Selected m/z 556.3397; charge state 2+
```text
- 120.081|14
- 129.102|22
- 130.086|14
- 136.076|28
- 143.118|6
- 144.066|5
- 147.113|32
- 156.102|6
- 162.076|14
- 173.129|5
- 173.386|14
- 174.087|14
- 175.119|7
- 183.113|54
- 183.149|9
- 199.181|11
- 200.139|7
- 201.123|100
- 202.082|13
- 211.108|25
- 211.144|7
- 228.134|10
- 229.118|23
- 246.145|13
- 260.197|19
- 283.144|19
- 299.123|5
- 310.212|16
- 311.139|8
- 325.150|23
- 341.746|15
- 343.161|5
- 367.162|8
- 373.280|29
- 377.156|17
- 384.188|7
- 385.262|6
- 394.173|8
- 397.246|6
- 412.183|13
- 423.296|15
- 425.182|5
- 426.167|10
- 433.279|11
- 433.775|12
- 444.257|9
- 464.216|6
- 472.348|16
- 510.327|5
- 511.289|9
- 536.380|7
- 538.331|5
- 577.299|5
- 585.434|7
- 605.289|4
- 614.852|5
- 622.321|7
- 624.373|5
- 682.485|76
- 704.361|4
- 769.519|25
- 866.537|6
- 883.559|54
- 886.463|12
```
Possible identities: {"EVNSPIVLLK": "99%"}
Mods: none | Formula: C51H90N12O15 | Calculated mass: 1110.6649 Da | Share of listed intensity explained: 64% | Bonds covered: 8 of 9 | Observed mass: 1110.665 Da | Order not fixed by the main ion series: E1-V2
Peak assignments: 147.113 -> y1; 260.197 -> y2; 373.280 -> y3; 472.348 -> y4; 585.434 -> y5; 682.485 -> y6; 341.746 -> y6^2; 769.519 -> y7; 385.262 -> y7^2; 883.559 -> y8; 229.118 -> b2; 343.161 -> b3; 129.102 -> y1-H2O; 130.086 -> y1-NH3; 866.537 -> y8-NH3; 433.279 -> y8-H2O^2; 433.775 -> y8-NH3^2; 211.108 -> b2-H2O; 325.150 -> b3-H2O; 412.183 -> b4-H2O; 622.321 -> b6-H2O; 201.123 -> a2; 174.087 -> int(NS-CO); 183.149 -> int(PI-CO); 202.082 -> int(NS); 211.144 -> int(PI); 310.212 -> int(PIV); 397.246 -> int(SPIV); 423.296 -> int(PIVL); 536.380 -> int(PIVLL)

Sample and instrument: Proteolysis was carried out with trypsin. Spectra were recorded on Orbitrap Fusion using HCD fragmentation.